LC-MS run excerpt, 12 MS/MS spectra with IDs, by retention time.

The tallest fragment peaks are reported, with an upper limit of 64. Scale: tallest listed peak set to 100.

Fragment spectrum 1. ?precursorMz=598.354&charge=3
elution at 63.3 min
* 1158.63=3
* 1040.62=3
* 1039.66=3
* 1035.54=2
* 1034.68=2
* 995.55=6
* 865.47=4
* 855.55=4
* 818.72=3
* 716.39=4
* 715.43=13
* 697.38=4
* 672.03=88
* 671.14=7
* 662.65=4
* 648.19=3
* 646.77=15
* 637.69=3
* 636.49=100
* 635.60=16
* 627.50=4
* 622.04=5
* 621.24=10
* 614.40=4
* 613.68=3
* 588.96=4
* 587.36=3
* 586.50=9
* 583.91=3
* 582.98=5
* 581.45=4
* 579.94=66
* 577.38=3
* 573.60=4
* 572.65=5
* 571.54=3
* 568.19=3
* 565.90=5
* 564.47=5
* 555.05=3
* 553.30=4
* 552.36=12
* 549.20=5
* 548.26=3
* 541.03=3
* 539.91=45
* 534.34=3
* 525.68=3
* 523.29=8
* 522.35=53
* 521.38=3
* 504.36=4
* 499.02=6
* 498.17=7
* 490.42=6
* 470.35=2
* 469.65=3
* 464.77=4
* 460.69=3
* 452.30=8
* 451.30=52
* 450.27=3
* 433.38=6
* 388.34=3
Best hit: [TMTpro]-ATVNTFGYIAK[TMTpro]
Estimated probability: 0.85
Other possibilities: [TMTpro]-YGQLVNVYTK[TMTpro] (0.10)
More than one sequence is compatible with the scan.
Measured neutral mass: 1792.040 Da
Residues the ladder does not order: A1-N4, T5-F6
Fragment matches (first sequence):
451.30,y1
522.35,y2
635.60,y3
855.55,y5
552.36,y7²⁺
995.55,b7
1158.63,b8
579.94,b8²⁺
636.49,b9²⁺
672.03,b10²⁺
452.30,y1+i
523.29,y2+i

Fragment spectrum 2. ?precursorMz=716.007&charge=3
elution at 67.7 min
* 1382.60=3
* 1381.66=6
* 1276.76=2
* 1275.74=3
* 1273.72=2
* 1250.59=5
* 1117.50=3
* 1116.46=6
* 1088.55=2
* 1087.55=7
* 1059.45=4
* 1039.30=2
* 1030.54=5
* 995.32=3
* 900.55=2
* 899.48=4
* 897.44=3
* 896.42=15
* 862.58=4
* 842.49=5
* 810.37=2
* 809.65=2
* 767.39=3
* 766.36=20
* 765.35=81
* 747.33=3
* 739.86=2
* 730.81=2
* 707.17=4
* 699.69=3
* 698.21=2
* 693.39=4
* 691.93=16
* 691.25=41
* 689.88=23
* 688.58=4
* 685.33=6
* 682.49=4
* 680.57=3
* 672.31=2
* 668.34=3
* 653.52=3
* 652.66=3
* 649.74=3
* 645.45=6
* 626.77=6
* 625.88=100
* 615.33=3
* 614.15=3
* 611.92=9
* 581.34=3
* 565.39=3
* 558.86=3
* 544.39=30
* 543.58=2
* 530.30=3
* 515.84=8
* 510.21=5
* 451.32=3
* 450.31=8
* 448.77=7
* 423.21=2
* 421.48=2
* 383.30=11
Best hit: [TMTpro]-YFVQGMGYMPSASM[Oxidation]TR
Estimated probability: 0.99
Other possibilities: -
Protein: Protein NDRG1 (NDRG1, Q92597)
Measured neutral mass: 2144.999 Da
Residues the ladder does not order: Y1-F2, V3-Q4, M14-R16
Fragment matches:
423.21,y3
510.21,y4
581.34,y5
668.34,y6
765.35,y7
383.30,y7²⁺
896.42,y8
448.77,y8²⁺
1059.45,y9
530.30,y9²⁺
1116.46,y10
558.86,y10²⁺
615.33,b2
842.49,b4
899.48,b5
450.31,b5²⁺
1030.54,b6
515.84,b6²⁺
1087.55,b7
544.39,b7²⁺
1250.59,b8
625.88,b8²⁺
1381.66,b9
691.25,b9²⁺
739.86,b10²⁺
862.58,b13²⁺
747.33,y7-H2O
897.44,y8+i
900.55,b5+i
1088.55,b7+i
1117.50,y10+i
1382.60,b9+i

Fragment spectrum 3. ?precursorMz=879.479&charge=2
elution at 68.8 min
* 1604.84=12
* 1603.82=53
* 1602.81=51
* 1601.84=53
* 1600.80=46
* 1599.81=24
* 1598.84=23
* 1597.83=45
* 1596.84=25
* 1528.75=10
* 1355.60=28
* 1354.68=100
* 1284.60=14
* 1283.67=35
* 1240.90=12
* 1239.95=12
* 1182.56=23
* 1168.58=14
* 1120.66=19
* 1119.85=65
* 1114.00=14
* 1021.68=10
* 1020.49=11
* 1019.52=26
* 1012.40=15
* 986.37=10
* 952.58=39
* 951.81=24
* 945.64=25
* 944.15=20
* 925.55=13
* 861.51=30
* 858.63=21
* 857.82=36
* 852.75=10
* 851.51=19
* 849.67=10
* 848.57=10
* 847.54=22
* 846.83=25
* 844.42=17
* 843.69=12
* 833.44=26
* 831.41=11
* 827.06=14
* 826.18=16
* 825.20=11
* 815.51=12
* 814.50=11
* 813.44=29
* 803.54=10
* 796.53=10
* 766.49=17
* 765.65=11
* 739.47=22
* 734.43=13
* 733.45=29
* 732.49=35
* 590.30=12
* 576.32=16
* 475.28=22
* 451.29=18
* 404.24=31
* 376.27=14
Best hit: [TMTpro]-VATYWSGVGLTGSR
Estimated probability: 0.99
Other possibilities: -
Protein: Uridine diphosphate glucose pyrophosphatase NUDT14 (NUDT14, O95848)
Measured neutral mass: 1756.943 Da
Residues the ladder does not order: G7-V8, G9-R14
Fragment matches:
590.30,y6
833.44,y9
1019.52,y10
1182.56,y11
1283.67,y12
1354.68,y13
404.24,b1
475.28,b2
576.32,b3
739.47,b4
925.55,b5
1012.40,b6
1168.58,b8
376.27,a1
1020.49,y10+i
1284.60,y12+i
1355.60,y13+i

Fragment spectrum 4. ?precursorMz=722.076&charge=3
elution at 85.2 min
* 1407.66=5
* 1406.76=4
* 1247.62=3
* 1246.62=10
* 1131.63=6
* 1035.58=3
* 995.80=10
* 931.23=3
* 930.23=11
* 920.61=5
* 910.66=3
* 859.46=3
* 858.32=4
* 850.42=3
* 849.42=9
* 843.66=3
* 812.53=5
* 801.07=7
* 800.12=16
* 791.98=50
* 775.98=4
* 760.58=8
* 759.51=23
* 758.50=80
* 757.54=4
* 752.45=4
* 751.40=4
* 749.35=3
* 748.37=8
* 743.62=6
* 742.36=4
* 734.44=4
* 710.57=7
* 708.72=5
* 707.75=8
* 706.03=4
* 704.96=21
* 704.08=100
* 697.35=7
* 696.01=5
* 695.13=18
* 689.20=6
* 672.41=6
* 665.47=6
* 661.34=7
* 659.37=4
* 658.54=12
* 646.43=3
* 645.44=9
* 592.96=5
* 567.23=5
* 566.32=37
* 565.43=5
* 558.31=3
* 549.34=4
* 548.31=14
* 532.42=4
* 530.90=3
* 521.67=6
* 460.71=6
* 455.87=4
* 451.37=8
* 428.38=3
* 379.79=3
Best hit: [TMTpro]-NLIIPPSYLTSINQMR
Estimated probability: 0.90
Other possibilities: -
Protein: Diacylglycerol kinase epsilon (DGKE, P52429)
Measured neutral mass: 2163.206 Da
Residues the ladder does not order: N1-L2, P5-L9, N13-Q14
Fragment matches:
548.31,y4
661.34,y5
748.37,y6
849.42,y7
1406.76,y12
704.08,y12²⁺
532.42,b2
645.44,b3
758.50,b4
658.54,b9²⁺
930.23,b14²⁺
995.80,b15²⁺
695.13,y12-H2O²⁺
800.12,b12-H2O²⁺
549.34,y4+i
646.43,b3+i
749.35,y6+i
759.51,b4+i
850.42,y7+i

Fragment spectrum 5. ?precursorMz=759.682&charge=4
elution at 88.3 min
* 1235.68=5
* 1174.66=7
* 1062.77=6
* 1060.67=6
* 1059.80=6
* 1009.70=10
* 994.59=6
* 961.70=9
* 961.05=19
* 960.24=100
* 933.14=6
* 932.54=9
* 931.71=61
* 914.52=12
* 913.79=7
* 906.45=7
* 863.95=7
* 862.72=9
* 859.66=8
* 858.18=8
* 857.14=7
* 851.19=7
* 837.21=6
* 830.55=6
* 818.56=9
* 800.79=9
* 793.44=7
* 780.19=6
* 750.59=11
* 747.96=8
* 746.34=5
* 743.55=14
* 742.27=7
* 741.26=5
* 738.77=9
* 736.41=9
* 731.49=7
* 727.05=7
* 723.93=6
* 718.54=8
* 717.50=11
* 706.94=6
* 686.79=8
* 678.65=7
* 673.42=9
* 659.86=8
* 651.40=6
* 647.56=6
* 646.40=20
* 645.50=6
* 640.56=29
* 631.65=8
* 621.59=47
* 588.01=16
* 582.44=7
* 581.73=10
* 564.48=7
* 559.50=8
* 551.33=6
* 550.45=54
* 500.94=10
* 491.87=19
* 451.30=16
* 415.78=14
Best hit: [TMTpro]-AEVLISTVGPEDC[Carbamidomethyl]VVPFLTRPK[TMTpro]
Estimated probability: 0.90
Other possibilities: -
Protein: Methionine--tRNA ligase, cytoplasmic (MARS1, P56192)
Measured neutral mass: 3034.699 Da
Residues the ladder does not order: A1-L4, S6-T7, P10-E11, D12-P21
Fragment matches:
451.30,y1
818.56,y11²⁺
931.71,y13²⁺
621.59,y13³⁺
960.24,y14²⁺
640.56,y14³⁺
1009.70,y15²⁺
673.42,y15³⁺
736.41,y17³⁺
717.50,b4
830.55,b5
1174.66,b9
588.01,b9²⁺

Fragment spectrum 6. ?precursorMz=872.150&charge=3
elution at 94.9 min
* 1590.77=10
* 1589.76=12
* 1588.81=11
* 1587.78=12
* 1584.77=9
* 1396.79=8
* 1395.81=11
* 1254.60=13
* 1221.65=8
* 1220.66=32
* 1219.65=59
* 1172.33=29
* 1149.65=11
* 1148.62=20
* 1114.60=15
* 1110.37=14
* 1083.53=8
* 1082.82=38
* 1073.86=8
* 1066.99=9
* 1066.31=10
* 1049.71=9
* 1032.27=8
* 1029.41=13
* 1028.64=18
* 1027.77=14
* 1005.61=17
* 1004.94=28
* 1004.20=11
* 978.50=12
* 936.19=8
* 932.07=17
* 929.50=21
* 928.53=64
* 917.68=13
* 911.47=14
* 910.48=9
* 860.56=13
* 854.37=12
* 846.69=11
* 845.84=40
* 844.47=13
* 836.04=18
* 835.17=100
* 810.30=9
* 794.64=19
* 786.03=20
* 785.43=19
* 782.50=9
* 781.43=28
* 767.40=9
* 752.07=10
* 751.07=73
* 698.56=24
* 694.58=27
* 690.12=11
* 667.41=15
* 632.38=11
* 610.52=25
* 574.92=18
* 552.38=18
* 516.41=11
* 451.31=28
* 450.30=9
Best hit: [TMTpro]-LWNTTEVAPALSVFNDTK[TMTpro]
Estimated probability: 0.99
Other possibilities: -
Protein: Striatin (STRN, O43815)
Measured neutral mass: 2613.428 Da
Residues the ladder does not order: L1-V7, P9-A10
Fragment matches:
451.31,y1
552.38,y2
667.41,y3
781.43,y4
928.53,y5
1114.60,y7
1395.81,y10
698.56,y10²⁺
1148.62,b7
1219.65,b8
694.58,b10²⁺
751.07,b11²⁺
1587.78,b12
794.64,b12²⁺
844.47,b13²⁺
917.68,b14²⁺
1032.27,b16²⁺
1082.82,b17²⁺
910.48,y5-H2O
911.47,y5-NH3
785.43,b12-H2O²⁺
835.17,b13-H2O²⁺
782.50,y4+i
929.50,y5+i
1149.65,b7+i
1220.66,b8+i
1396.79,y10+i
1588.81,b12+i

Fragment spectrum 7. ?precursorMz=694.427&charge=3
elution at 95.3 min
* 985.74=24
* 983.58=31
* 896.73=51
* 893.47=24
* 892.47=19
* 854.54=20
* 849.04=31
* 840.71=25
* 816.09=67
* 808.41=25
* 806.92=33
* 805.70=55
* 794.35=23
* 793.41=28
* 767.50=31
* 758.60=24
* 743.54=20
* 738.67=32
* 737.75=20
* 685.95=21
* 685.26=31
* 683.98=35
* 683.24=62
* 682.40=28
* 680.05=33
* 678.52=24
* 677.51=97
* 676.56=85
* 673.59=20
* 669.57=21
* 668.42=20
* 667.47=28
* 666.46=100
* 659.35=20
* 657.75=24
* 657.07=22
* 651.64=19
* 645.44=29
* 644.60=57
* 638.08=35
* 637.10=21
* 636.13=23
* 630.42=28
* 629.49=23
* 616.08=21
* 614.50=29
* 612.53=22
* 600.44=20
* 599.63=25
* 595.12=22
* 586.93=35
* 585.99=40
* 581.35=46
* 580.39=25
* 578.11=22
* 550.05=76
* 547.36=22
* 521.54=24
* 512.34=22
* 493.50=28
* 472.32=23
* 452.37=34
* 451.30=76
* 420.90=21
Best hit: [TMTpro]-LILNINIESPVVSIPR
Estimated probability: 0.90
Other possibilities: -
Protein: Intermembrane lipid transfer protein VPS13D (VPS13D, Q5THJ4)
Measured neutral mass: 2080.259 Da
Residues the ladder does not order: L1-L3, I5-N6, P10-V12, I14-R16
Fragment matches:
472.32,y4
767.50,y7
854.54,y8
983.58,y9
644.60,b3
758.60,b4
985.74,b6
614.50,b8²⁺
805.70,b12²⁺
849.04,b13²⁺
896.73,b14-H2O²⁺
645.44,b3+i

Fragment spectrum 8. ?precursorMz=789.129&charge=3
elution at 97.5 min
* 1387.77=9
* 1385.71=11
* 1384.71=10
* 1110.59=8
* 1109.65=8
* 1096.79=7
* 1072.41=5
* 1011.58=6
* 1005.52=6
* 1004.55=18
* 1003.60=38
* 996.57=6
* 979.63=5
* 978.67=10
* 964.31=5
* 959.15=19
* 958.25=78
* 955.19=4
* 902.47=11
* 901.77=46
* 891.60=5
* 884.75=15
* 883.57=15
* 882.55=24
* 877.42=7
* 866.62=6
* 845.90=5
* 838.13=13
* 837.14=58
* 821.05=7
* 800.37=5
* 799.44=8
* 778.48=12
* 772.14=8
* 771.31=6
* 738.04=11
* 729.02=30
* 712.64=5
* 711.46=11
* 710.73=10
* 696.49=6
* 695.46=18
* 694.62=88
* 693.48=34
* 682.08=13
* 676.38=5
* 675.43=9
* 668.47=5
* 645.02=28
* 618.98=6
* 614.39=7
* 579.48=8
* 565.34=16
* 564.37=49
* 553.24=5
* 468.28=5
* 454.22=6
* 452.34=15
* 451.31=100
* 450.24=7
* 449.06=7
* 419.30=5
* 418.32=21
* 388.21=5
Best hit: [TMTpro]-LPPYDIPGMVSVVELK[TMTpro]
Estimated probability: 0.99
Other possibilities: -
Protein: Nuclear pore complex protein Nup160 (NUP160, Q12769)
Measured neutral mass: 2364.365 Da
Residues the ladder does not order: Y4-I6, P7-G8
Fragment matches:
451.31,y1
564.37,y2
693.48,y3
891.60,y5
978.67,y6
682.08,y10²⁺
877.42,y13²⁺
418.32,b1
1003.60,b6
579.48,b8²⁺
645.02,b9²⁺
1387.77,b10
694.62,b10²⁺
738.04,b11²⁺
837.14,b13²⁺
901.77,b14²⁺
958.25,b15²⁺
675.43,y3-H2O
729.02,b11-H2O²⁺
778.48,b12-H2O²⁺
419.30,b1+i
452.34,y1+i
565.34,y2+i
979.63,y6+i
1004.55,b6+i

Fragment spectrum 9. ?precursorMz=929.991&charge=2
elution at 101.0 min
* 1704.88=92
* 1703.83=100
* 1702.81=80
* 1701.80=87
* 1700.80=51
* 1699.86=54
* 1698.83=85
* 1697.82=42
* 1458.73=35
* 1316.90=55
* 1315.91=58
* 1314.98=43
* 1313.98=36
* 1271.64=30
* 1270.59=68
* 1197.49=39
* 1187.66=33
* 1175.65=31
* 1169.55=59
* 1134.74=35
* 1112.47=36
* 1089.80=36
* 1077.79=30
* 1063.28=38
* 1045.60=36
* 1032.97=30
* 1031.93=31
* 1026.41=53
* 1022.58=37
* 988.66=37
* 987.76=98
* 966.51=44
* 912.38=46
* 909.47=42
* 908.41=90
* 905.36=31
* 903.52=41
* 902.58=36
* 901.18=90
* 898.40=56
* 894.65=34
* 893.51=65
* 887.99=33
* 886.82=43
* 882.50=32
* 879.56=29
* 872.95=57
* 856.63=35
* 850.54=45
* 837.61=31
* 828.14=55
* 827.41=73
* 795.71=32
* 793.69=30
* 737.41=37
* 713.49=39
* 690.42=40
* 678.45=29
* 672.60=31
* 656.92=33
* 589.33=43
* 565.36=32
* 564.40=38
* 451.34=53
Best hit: [TMTpro]-GNITFETMMEILR
Estimated probability: 0.90
Other possibilities: -
Protein: Secernin-3 (SCRN3, Q0VDG4)
Measured neutral mass: 1857.967 Da
Residues the ladder does not order: G1-I3, T7-E10, I11-R13
Fragment matches:
893.51,y7
1022.58,y8
1169.55,y9
1270.59,y10
589.33,b3
690.42,b4
837.61,b5
966.51,b6
1458.73,b10
894.65,y7+i
1271.64,y10+i

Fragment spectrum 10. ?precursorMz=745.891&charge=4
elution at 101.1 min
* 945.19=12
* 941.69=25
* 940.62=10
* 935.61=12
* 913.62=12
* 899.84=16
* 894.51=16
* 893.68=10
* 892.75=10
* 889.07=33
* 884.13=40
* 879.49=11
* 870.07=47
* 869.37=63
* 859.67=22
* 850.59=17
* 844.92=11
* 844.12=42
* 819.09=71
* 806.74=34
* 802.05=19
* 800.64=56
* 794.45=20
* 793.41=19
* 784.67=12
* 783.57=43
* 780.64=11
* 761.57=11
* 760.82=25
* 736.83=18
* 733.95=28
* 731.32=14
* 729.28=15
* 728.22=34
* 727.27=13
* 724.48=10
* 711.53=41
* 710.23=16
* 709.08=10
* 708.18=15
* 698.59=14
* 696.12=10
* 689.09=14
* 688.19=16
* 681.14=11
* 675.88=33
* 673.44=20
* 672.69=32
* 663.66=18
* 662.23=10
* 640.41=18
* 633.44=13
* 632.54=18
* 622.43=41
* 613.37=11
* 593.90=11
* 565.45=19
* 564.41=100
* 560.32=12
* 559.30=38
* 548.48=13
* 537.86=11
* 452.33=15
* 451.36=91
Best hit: [TMTpro]-VSC[Carbamidomethyl]LGVTADGMAVATGSWDSFLK[TMTpro]
Estimated probability: 0.90
Other possibilities: -
Protein: Guanine nucleotide-binding protein G(I)/G(S)/G(T) subunit beta-3 (GNB3, P16520)
Measured neutral mass: 2979.535 Da
Residues the ladder does not order: V1-A8, D9-M11, G16-S17, D19-S20
Fragment matches:
451.36,y1
564.41,y2
711.53,y3
913.62,y5
945.19,y15²⁺
698.59,b11²⁺
733.95,b12²⁺
783.57,b13²⁺
819.09,b14²⁺
869.37,b15²⁺
941.69,b17²⁺
889.07,b16-H2O²⁺
793.41,y12²⁺ or a5
452.33,y1+i
565.45,y2+i

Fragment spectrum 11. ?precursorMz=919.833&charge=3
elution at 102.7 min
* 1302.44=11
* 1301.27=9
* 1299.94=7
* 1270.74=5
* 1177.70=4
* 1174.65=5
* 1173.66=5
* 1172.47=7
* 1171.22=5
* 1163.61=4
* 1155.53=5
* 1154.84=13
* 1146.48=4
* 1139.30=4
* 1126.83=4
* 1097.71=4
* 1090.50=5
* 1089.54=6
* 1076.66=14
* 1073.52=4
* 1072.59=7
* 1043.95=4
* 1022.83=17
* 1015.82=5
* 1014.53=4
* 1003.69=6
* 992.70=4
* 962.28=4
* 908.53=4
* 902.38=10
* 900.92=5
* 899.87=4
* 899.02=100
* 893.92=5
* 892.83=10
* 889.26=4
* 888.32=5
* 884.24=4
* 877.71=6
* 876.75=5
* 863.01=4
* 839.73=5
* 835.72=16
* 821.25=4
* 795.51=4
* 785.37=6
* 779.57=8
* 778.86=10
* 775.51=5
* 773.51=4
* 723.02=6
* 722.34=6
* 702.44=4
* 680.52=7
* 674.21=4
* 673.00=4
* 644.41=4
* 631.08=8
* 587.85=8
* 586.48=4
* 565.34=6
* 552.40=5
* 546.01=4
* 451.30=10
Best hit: [TMTpro]-ILEDLDSLGVLIC[Carbamidomethyl]YM[Oxidation]HNK[TMTpro]
Estimated probability: 0.90
Other possibilities: -
Protein: Acyl-coenzyme A thioesterase 9, mitochondrial (ACOT9, Q9Y305)
Measured neutral mass: 2756.477 Da
Residues the ladder does not order: I1-D4, L5-D6, S7-G9, V10-I12, C13-M15
Fragment matches:
451.30,y1
565.34,y2
702.44,y3
1172.47,y6
775.51,b4
1003.69,b6
631.08,b9²⁺
1072.59,b7-H2O
1073.52,b7-H2O+i
1173.66,y6+i

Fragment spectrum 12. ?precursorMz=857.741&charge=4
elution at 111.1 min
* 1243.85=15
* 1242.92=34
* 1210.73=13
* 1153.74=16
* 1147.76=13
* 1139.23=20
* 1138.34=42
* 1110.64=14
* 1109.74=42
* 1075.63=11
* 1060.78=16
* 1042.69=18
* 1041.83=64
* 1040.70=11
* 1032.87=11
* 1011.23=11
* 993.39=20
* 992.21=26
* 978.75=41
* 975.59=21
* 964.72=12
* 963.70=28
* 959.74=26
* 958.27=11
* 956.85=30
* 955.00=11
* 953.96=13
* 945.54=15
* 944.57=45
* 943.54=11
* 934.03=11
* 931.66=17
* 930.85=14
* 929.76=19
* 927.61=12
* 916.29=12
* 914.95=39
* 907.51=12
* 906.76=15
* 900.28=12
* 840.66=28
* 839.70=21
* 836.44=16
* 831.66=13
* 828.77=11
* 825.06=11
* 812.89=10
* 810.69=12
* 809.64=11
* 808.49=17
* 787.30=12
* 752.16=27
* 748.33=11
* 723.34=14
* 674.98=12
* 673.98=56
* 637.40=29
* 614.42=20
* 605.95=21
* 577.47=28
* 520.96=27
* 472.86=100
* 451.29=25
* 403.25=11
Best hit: [TMTpro]-VPLPSEILGPVDQYLGVPYAAPPIGEK[TMTpro]
Estimated probability: 0.99
Other possibilities: -
Protein: Neuroligin-3 (NLGN3, Q9NZ94)
Measured neutral mass: 3426.935 Da
Residues the ladder does not order: V1-L3, P4-E6, P10-D12, Q13-Y14, P18-A21, P22-I24, G25-E26
Fragment matches:
451.29,y1
637.40,y3
944.57,y6
472.86,y6²⁺
673.98,y10²⁺
752.16,y12²⁺
808.49,y13²⁺
953.96,y15²⁺
1109.74,y18²⁺
1138.34,y19²⁺
614.42,b3
927.61,b6
1040.70,b7
1153.74,b8
1210.73,b9
963.70,b15²⁺
992.21,b16²⁺
1041.83,b17²⁺
1242.92,b21²⁺
945.54,y6+i

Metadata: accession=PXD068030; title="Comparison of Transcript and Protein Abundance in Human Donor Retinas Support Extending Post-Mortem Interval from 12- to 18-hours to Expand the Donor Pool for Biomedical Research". Material from Homo sapiens was analysed. Sample conditions: material: retina (macular punch inferior to fovea); mixed in multiplex: post-mortem interval 12 h and 18 h, 7 donors; fraction: high pH fraction 32% acetonitrile. The digestion used trypsin. How were the spectra acquired? On Orbitrap Eclipse, using CID. Fragment masses are of low resolution, good to about 0.5 m/z.